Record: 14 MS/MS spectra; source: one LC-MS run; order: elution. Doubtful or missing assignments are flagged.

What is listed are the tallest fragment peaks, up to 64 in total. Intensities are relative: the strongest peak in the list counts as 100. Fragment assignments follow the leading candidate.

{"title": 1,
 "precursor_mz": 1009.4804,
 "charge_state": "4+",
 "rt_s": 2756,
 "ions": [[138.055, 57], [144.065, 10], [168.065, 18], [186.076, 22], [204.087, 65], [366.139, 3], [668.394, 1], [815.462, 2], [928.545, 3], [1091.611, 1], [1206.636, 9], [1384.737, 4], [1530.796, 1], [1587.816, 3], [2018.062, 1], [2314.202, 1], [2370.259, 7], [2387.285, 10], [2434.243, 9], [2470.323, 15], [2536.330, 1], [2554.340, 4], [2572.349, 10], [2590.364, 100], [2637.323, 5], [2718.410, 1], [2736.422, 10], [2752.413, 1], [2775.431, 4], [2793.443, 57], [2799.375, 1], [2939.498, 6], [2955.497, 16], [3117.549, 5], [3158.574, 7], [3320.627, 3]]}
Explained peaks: 668.394 b3; 815.462 b4; 928.545 b5; 1091.611 b6; 1206.636 b7; 138.055 HexNAc fragment; 144.065 HexNAc fragment; 168.065 HexNAc-2H2O; 186.076 HexNAc-H2O; 204.087 HexNAc; 366.139 HexHexNAc; 2387.285 Y0; 2590.364 Y1; 2736.422 Y1+Fuc; 2793.443 Y2; 2939.498 Y2+Fuc; 2955.497 Y3; 3117.549 Y4
Best hit: (+304.21)-SYIFIYDGNK(+304.21)N(+1647.61)STTR
How sure: probable, 90%
Other possibilities: nothing close
Source protein: Leukocyte surface antigen CD47 (Cd47, P97829)

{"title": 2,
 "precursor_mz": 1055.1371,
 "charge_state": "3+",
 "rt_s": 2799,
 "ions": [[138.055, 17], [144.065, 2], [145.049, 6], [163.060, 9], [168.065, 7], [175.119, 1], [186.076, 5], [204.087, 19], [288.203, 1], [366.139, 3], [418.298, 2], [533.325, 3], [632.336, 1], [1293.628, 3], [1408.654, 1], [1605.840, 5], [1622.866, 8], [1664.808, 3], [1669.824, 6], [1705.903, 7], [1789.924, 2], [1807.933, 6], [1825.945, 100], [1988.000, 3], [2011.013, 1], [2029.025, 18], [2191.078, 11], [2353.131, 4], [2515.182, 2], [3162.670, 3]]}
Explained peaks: 175.119 y1; 288.203 y2; 632.336 y5; 418.298 b1; 533.325 b2; 138.055 HexNAc fragment; 144.065 HexNAc fragment; 168.065 HexNAc-2H2O; 186.076 HexNAc-H2O; 204.087 HexNAc; 366.139 HexHexNAc; 1622.866 Y0; 1825.945 Y1; 2029.025 Y2; 2191.078 Y3; 2353.131 Y4; 2515.182 Y5
Best hit: (+304.21)-IDSTGN(+1540.53)VTNELR
How sure: probable, 90%
Other possibilities: nothing close
Source protein: Attractin (Atrn, Q99J86)

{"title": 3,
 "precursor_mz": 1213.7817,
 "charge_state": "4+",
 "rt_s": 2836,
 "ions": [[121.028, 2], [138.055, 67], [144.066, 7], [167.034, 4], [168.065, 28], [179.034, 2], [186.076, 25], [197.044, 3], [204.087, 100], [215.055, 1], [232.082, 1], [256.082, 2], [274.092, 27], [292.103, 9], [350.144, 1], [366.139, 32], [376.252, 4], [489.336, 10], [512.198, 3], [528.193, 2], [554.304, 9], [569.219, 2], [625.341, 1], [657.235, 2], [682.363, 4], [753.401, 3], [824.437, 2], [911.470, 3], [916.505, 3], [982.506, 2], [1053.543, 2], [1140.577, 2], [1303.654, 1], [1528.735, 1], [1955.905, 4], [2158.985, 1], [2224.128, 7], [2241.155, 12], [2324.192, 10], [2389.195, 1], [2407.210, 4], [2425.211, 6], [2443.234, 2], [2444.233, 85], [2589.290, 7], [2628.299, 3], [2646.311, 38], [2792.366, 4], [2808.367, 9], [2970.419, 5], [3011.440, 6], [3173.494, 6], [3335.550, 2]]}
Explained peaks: 554.304 y5; 625.341 y6; 682.363 y7; 753.401 y8; 824.437 y9; 911.470 y10; 982.506 y11; 1053.543 y12; 1140.577 y13; 376.252 b1; 489.336 b2; 916.505 b7; 138.055 HexNAc fragment; 144.066 HexNAc fragment; 168.065 HexNAc-2H2O; 186.076 HexNAc-H2O; 204.087 HexNAc; 274.092 NeuAc-H2O; 292.103 NeuAc; 366.139 HexHexNAc; 528.193 Hex2HexNAc; 657.235 HexHexNAcNeuAc; 2241.155 Y0; 2444.233 Y1
Best hit: (+304.21)-ALPGGTDNASAASAAGAPGPQR with an N-glycan of about 2611 Da, composition not settled
How sure: probable, 90%
Other possibilities: nothing close

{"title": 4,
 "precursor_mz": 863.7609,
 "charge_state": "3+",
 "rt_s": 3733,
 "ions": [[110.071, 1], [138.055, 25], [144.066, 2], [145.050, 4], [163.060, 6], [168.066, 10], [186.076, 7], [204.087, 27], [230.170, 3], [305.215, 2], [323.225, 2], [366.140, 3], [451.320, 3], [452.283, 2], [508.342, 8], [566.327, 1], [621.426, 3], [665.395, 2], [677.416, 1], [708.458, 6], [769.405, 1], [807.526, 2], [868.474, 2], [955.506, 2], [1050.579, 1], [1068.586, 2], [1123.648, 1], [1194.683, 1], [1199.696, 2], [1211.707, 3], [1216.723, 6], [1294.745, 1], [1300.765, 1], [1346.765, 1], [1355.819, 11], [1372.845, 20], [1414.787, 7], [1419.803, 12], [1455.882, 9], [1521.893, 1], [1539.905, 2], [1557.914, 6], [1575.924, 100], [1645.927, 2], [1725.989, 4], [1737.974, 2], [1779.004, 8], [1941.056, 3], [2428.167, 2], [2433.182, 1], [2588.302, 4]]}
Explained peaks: 451.320 y1; 508.342 y2; 621.426 y3; 708.458 y4; 807.526 y5; 452.283 b1; 566.327 b2; 665.395 b3; 138.055 HexNAc fragment; 144.066 HexNAc fragment; 168.066 HexNAc-2H2O; 186.076 HexNAc-H2O; 204.087 HexNAc; 366.140 HexHexNAc; 1372.845 Y0; 1575.924 Y1; 1779.004 Y2; 1941.056 Y3; 305.215 whole tag
Best hit: (+304.21)-FN(+1216.42)VSLGK(+304.21)
How sure: probable, 90%
Other possibilities: nothing close

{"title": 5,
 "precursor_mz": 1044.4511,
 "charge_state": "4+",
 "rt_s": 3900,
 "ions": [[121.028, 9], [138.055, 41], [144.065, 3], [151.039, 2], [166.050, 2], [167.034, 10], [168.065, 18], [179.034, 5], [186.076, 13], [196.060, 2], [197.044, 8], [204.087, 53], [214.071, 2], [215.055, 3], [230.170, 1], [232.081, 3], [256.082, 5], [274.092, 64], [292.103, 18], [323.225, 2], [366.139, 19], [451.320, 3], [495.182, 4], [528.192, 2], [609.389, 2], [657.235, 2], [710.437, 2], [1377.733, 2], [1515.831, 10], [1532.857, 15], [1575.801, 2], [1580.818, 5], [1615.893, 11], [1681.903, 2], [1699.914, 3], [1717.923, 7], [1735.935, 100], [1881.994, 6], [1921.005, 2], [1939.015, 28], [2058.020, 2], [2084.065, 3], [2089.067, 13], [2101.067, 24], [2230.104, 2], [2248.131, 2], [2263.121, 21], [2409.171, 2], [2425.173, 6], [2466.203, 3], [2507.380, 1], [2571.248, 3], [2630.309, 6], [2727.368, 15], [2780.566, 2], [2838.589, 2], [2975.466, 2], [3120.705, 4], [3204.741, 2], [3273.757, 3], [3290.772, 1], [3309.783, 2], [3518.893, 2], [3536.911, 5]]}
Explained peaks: 451.320 y1; 609.389 y3; 710.437 y4; 138.055 HexNAc fragment; 144.065 HexNAc fragment; 168.065 HexNAc-2H2O; 186.076 HexNAc-H2O; 204.087 HexNAc; 274.092 NeuAc-H2O; 292.103 NeuAc; 366.139 HexHexNAc; 528.192 Hex2HexNAc; 657.235 HexHexNAcNeuAc; 1532.857 Y0; 1735.935 Y1; 1881.994 Y1+Fuc; 1939.015 Y2; 2101.067 Y3; 2263.121 Y4; 2425.173 Y5
Best hit: (+304.21)-EQN(+2641.93)FTSAK(+304.21)
How sure: probable, 90%
Other possibilities: nothing close
Source protein: Leukocyte surface antigen CD47 (Cd47, P97829)

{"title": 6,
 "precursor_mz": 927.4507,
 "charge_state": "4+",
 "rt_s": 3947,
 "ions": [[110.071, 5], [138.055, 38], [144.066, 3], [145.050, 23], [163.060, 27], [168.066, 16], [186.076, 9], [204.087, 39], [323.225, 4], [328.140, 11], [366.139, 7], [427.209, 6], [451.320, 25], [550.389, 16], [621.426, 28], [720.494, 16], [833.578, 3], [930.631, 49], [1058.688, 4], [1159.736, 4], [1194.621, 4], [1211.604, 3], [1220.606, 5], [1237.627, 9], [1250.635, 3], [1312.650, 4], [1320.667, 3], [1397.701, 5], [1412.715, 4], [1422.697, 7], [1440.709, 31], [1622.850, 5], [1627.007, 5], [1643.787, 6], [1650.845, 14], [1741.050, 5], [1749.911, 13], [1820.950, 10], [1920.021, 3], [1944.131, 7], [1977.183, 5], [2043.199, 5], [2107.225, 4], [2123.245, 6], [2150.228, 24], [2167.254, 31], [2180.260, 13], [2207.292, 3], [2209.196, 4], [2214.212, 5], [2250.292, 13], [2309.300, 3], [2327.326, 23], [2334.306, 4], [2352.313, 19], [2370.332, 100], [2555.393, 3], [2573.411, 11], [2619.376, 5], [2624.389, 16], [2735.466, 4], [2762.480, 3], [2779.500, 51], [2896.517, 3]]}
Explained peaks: no assignments
Best hit: no reliable match

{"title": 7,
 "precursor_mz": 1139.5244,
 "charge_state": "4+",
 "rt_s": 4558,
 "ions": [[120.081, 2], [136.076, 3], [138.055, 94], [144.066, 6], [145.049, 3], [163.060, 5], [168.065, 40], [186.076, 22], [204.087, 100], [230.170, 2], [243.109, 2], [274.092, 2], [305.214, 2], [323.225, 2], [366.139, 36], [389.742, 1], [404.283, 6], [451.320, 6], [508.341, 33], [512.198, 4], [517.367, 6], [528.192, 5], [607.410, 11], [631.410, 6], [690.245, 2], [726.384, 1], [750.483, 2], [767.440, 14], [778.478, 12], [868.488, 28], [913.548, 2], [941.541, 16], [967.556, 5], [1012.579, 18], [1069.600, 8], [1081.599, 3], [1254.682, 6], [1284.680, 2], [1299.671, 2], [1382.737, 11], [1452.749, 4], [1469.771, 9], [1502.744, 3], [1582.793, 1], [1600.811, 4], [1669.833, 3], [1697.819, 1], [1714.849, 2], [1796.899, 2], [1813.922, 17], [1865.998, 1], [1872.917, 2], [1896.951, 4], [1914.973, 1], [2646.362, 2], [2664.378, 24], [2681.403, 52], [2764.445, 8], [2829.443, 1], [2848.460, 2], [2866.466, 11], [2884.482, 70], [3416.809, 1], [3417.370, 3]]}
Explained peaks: 451.320 y1; 508.341 y2; 607.410 y3; 767.440 y4; 868.488 y5; 967.556 y6; 1081.599 y7; 1299.671 y9; 1669.833 y13; 404.283 b1; 517.367 b2; 631.410 b3; 778.478 b4; 941.541 b5; 1012.579 b6; 1069.600 b7; 1254.682 b9; 1382.737 b10; 1469.771 b11; 1600.811 b12; 1714.849 b13; 1813.922 b14; 1914.973 b15; 1452.749 b11-NH3; 1582.793 b12-H2O; 1697.819 b13-NH3; 1796.899 b14-NH3; 1896.951 b15-H2O; 750.483 a4; 913.548 a5; 138.055 HexNAc fragment; 144.066 HexNAc fragment; 168.065 HexNAc-2H2O; 186.076 HexNAc-H2O; 204.087 HexNAc; 366.139 HexHexNAc; 512.198 HexHexNAcFuc; 528.192 Hex2HexNAc; 2681.403 Y0; 2884.482 Y1; 243.109 internal NQ; 120.081 Imm-F; 136.076 Imm-Y; 305.214 whole tag
Best hit: (+304.21)-VINFYAGANQSMNVTC(+57.02)VGK(+304.21) plus an N-glycan near 1874 Da; its composition is open
How sure: probable, 90%
Other possibilities: nothing close

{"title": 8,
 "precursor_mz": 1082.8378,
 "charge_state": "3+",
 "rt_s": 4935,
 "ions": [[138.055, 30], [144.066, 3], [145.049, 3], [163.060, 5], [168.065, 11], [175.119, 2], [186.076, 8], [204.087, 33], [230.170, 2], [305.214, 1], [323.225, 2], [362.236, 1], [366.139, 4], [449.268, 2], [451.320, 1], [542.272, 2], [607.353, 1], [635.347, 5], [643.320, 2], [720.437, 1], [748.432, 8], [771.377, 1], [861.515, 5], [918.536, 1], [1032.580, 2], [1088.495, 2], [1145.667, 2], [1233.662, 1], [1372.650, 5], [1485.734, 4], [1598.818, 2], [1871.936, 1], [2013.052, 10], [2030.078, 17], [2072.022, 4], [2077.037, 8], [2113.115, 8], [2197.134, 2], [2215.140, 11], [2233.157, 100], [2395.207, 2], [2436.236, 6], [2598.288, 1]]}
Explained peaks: 175.119 y1; 542.272 y4; 643.320 y5; 771.377 y6; 362.236 b1; 449.268 b2; 635.347 b3; 748.432 b4; 861.515 b5; 918.536 b6; 1032.580 b7; 1145.667 b8; 607.353 a3; 720.437 a4; 138.055 HexNAc fragment; 144.066 HexNAc fragment; 168.065 HexNAc-2H2O; 186.076 HexNAc-H2O; 204.087 HexNAc; 366.139 HexHexNAc; 2030.078 Y0; 2233.157 Y1; 2436.236 Y2; 2598.288 Y3; 305.214 whole tag
Best hit: (+304.21)-GSWILGNIN(+1216.42)QTGYFR
How sure: probable, 90%
Other possibilities: nothing close

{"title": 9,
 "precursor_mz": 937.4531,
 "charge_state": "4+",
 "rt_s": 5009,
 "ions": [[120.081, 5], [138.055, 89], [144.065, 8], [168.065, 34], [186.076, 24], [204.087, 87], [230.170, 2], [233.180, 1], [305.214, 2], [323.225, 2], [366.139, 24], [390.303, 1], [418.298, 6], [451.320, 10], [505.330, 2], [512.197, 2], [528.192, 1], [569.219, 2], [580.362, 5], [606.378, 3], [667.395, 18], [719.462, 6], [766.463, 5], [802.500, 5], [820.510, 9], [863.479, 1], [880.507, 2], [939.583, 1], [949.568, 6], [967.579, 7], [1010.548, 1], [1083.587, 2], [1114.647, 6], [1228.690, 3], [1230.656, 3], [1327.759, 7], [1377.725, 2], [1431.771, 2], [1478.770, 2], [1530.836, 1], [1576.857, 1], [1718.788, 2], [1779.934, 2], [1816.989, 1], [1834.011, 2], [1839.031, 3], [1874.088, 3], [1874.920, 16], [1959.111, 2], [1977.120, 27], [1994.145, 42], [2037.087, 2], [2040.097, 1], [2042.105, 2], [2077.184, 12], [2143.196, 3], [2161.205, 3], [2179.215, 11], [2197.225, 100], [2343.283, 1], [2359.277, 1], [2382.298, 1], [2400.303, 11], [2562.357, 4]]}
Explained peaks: 451.320 y1; 580.362 y2; 667.395 y3; 766.463 y4; 880.507 y5; 1576.857 y11; 418.298 b1; 505.330 b2; 606.378 b3; 719.462 b4; 820.510 b5; 967.579 b6; 1114.647 b7; 1228.690 b8; 1327.759 b9; 863.479 y5-NH3; 1010.548 y6-NH3; 802.500 b5-H2O; 949.568 b6-H2O; 390.303 a1; 939.583 a6; 138.055 HexNAc fragment; 144.065 HexNAc fragment; 168.065 HexNAc-2H2O; 186.076 HexNAc-H2O; 204.087 HexNAc; 366.139 HexHexNAc; 512.197 HexHexNAcFuc; 528.192 Hex2HexNAc; 1994.145 Y0; 2197.225 Y1; 2343.283 Y1+Fuc; 2400.303 Y2; 2562.357 Y3; 120.081 Imm-F; 305.214 whole tag
Best hit: (+304.21)-ISTLTFFNVSEK(+304.21), glycosylated (about 1753 Da of glycan, composition uncertain)
How sure: probable, 90%
Other possibilities: nothing close

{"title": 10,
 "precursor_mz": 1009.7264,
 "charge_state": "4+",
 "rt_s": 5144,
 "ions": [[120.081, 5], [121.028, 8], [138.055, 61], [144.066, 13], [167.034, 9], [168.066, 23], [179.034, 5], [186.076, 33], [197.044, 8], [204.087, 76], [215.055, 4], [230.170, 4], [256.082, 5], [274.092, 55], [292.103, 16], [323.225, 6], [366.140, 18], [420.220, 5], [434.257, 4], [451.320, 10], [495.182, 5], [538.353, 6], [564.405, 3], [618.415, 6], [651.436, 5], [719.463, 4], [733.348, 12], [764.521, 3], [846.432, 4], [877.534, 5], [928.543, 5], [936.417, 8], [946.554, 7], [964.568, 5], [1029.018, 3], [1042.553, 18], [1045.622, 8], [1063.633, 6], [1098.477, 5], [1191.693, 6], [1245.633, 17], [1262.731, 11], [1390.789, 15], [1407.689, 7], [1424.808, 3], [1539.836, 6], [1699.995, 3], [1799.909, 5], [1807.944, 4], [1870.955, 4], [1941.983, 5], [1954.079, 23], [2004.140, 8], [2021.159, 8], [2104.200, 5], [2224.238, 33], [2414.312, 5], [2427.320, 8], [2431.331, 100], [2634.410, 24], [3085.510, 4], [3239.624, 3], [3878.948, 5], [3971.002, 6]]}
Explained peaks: 451.320 y1; 564.405 y2; 434.257 y5²⁺; 1424.808 y10-NH3; 138.055 HexNAc fragment; 144.066 HexNAc fragment; 168.066 HexNAc-2H2O; 186.076 HexNAc-H2O; 204.087 HexNAc; 366.140 HexHexNAc; 2021.159 Y0; 2224.238 Y1; 2427.320 Y2; 120.081 Imm-F
Best hit: (+304.21)-FQLLNFSSSELK(+304.21) carrying about 2013 Da of N-glycan of unsettled composition, taking the precursor as the M+2 isotope peak
How sure: probable, 90%
Other possibilities: nothing close

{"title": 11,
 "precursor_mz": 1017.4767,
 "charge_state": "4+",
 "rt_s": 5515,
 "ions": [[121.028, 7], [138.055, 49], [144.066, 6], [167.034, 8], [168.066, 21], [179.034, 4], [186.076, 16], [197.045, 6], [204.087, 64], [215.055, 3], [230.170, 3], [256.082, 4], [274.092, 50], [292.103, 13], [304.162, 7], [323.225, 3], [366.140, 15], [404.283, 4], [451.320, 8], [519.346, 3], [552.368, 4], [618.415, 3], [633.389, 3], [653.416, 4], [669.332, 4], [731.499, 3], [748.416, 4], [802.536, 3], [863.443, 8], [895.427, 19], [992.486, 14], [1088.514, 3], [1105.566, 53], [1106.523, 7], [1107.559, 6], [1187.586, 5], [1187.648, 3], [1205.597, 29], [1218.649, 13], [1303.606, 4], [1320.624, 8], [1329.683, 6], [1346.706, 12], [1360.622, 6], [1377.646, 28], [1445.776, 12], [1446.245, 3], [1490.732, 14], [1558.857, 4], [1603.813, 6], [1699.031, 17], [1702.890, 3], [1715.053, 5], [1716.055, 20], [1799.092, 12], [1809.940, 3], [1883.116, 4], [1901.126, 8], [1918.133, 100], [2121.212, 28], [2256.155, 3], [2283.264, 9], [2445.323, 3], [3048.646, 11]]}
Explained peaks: no assignments
Best hit: none found

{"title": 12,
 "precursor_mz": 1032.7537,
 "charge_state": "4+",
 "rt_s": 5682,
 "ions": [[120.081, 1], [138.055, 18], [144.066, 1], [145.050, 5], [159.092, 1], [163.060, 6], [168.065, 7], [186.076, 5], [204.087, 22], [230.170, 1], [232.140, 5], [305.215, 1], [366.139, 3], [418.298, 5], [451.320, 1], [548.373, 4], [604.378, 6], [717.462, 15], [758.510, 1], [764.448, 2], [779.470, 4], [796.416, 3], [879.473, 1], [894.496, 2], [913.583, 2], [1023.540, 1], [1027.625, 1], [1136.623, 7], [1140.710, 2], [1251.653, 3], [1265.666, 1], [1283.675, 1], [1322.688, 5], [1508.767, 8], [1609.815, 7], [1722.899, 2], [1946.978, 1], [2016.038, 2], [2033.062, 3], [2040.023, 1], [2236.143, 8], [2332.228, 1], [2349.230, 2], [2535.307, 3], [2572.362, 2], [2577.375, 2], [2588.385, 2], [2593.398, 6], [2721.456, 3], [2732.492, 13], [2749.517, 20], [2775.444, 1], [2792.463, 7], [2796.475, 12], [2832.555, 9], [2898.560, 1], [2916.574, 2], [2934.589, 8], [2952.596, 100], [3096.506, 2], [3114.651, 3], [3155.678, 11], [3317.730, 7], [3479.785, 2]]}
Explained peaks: 232.140 y2; 779.470 y4; 894.496 y5; 1023.540 y6; 1136.623 y7; 1251.653 y8; 1322.688 y9; 1508.767 y10; 1609.815 y11; 1722.899 y12; 2033.062 y15; 2332.228 y17; 418.298 b1; 604.378 b2; 717.462 b3; 913.583 b5; 1027.625 b6; 1140.710 b7; 2016.038 y15-NH3; 138.055 HexNAc fragment; 144.066 HexNAc fragment; 168.065 HexNAc-2H2O; 186.076 HexNAc-H2O; 204.087 HexNAc; 366.139 HexHexNAc; 2749.517 Y0; 2952.596 Y1; 3155.678 Y2; 3317.730 Y3; 3479.785 Y4; 159.092 Imm-W; 305.215 whole tag
Best hit: (+304.21)-LWLPVN(+1378.48)LTWADLEDK(+304.21)DGR
How sure: probable, 90%
Other possibilities: nothing close
Source protein: Ceramide synthase 2 (Cers2, Q3T1K1)

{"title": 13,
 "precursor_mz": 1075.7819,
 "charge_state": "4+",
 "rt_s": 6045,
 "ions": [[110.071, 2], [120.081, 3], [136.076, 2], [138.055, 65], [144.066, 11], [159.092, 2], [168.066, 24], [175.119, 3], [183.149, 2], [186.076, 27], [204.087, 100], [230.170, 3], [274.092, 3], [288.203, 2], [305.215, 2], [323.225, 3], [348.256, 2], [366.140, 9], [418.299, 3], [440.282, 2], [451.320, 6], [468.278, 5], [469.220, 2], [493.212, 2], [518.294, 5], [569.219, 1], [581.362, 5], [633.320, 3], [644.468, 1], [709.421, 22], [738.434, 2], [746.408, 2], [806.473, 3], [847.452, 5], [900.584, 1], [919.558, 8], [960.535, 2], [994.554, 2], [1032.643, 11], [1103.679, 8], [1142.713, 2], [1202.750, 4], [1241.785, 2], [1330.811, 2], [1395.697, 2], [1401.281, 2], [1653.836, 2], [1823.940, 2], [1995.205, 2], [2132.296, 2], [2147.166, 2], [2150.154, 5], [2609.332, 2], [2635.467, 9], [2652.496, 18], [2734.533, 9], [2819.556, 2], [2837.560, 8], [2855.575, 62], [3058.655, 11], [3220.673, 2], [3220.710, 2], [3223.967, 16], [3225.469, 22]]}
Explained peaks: 175.119 y1; 288.203 y2; 518.294 y4; 633.320 y5; 746.408 y6; 847.452 y7; 960.535 y8; 468.278 b1; 581.362 b2; 709.421 b3; 806.473 b4; 919.558 b5; 1032.643 b6; 1103.679 b7; 1202.750 b8; 1330.811 b9; 440.282 a1; 138.055 HexNAc fragment; 144.066 HexNAc fragment; 168.066 HexNAc-2H2O; 186.076 HexNAc-H2O; 204.087 HexNAc; 366.140 HexHexNAc; 2652.496 Y0; 2855.575 Y1; 3058.655 Y2; 3220.710 Y3; 120.081 Imm-F; 136.076 Imm-Y; 305.215 whole tag
Best hit: (+304.21)-YLQPLLAVQFTNLTLDTEIR plus an N-glycan near 1648 Da; its composition is open
How sure: probable, 90%
Other possibilities: nothing close

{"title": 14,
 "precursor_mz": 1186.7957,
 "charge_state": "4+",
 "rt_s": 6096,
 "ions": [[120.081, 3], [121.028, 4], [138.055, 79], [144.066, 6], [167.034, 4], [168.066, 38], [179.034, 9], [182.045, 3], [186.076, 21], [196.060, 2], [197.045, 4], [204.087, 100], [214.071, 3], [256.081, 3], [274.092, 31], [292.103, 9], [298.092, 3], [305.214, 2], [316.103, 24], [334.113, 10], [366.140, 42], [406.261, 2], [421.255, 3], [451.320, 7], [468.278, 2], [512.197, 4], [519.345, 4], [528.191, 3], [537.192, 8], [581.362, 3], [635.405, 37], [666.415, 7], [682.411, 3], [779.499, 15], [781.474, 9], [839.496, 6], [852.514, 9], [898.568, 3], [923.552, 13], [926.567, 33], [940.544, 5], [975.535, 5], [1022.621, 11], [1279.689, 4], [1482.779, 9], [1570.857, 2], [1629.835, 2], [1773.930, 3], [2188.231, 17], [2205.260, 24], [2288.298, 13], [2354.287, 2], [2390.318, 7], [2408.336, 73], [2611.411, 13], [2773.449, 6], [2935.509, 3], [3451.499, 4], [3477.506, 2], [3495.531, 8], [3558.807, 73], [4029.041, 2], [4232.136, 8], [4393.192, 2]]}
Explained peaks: 451.320 y1; 635.405 y3; 839.496 y5; 940.544 y6; 1279.689 y9; 406.261 b1; 519.345 b2; 666.415 b3; 779.499 b4; 926.567 b5; 1570.857 b11; 898.568 a5; 138.055 HexNAc fragment; 144.066 HexNAc fragment; 168.066 HexNAc-2H2O; 186.076 HexNAc-H2O; 204.087 HexNAc; 274.092 NeuAc-H2O; 292.103 NeuAc; 366.140 HexHexNAc; 512.197 HexHexNAcFuc; 528.191 Hex2HexNAc; 2205.260 Y0; 2408.336 Y1; 2611.411 Y2; 2773.449 Y3; 2935.509 Y4; 120.081 Imm-F; 305.214 whole tag
Best hit: (+304.21)-TLFLFPNQTGFPSK(+304.21) with an N-glycan of about 2538 Da, composition not settled, taking the precursor as the M+1 isotope peak
How sure: probable, 90%
Other possibilities: nothing close

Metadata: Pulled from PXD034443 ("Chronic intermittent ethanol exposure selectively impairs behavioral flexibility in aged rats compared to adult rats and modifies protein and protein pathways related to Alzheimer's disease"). Species sampled: Rattus norvegicus. Digestion was done with trypsin. Acquired on Q Exactive HF.